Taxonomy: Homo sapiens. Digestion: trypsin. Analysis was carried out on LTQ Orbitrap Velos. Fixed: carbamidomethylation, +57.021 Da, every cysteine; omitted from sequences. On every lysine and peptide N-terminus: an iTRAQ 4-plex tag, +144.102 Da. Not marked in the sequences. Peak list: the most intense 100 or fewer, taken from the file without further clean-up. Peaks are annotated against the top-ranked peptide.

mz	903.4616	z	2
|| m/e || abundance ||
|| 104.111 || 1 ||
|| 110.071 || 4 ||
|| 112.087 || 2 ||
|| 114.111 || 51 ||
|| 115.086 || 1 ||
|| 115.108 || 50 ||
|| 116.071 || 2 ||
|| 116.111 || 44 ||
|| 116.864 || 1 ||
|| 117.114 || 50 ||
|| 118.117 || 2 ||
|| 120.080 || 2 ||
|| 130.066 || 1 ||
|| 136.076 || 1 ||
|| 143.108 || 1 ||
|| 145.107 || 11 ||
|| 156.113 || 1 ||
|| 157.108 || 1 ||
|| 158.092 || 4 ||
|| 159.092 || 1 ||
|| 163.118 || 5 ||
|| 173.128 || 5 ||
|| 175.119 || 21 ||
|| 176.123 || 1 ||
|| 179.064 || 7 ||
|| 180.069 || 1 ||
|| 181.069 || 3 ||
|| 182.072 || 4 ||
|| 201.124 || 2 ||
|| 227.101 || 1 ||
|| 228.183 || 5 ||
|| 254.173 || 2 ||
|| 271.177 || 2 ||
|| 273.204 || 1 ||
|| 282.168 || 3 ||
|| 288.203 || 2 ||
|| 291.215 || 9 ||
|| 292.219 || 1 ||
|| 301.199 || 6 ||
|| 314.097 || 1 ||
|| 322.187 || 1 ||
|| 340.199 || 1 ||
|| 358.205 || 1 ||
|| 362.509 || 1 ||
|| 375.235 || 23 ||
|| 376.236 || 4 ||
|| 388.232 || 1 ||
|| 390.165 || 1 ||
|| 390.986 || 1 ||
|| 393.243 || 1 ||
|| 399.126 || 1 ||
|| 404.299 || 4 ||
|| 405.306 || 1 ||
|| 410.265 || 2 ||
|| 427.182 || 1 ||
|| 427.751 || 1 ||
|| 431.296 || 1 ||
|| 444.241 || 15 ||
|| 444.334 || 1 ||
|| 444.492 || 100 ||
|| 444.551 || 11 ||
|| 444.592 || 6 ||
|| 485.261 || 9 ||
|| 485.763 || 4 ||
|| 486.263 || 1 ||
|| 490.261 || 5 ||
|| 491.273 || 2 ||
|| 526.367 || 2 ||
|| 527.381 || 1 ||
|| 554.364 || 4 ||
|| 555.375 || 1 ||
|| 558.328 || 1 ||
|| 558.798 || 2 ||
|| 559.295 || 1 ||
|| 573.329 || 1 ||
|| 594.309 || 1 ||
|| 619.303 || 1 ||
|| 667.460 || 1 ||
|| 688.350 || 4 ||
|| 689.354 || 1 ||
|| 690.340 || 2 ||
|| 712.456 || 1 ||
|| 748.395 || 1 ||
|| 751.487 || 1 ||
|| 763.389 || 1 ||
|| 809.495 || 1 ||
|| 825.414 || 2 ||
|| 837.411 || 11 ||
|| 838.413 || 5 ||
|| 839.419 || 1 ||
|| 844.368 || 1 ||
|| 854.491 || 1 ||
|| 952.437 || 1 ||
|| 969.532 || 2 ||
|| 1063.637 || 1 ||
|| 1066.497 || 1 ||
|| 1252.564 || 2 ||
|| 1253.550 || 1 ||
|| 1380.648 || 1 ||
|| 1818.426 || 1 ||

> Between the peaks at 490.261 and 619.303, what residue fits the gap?
Peak-to-peak difference 129.042; matches glutamate (E), residue mass 129.043.

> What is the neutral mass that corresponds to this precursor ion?
That works out to 1804.909 Da: (m/z − 1.00728) × 2.

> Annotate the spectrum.
m/z 175.119: y1 +R
m/z 288.203: y2 +L
m/z 375.235: y3 +S
m/z 490.261: y4 +D
m/z 619.303: y5 +E
m/z 690.340: y6 +A
m/z 837.411: y7 +F
m/z 952.437: y8 +D
m/z 1252.564: y10 +WN
m/z 282.168: b1 +H
m/z 554.364: b2 +K
m/z 854.491: b4 +WN
m/z 558.798: b6++ +DF
m/z 594.309: b7++ +A
m/z 157.108: y1-H2O
m/z 158.092: y1-NH3
m/z 271.177: y2-NH3
m/z 358.205: y3-NH3
m/z 254.173: a1
m/z 526.367: a2
m/z 712.456: a3
m/z 573.329: int. KWN
m/z 688.350: int. KWND
m/z 110.071: immonium H
m/z 112.087: immonium R-NH3
m/z 120.080: immonium F
m/z 159.092: immonium W
m/z 114.111: reporter ion
m/z 115.108: reporter ion
m/z 116.111: reporter ion
m/z 117.114: reporter ion
m/z 118.117: reporter ion 13C
m/z 176.123: y1 13C
m/z 376.236: y3 13C
m/z 559.295: b6++ 13C
m/z 689.354: int. KWND 13C
m/z 838.413: y7 13C
m/z 839.419: y7 13C2

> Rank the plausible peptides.
HKWNDFAEDSLR (confidence 0.99)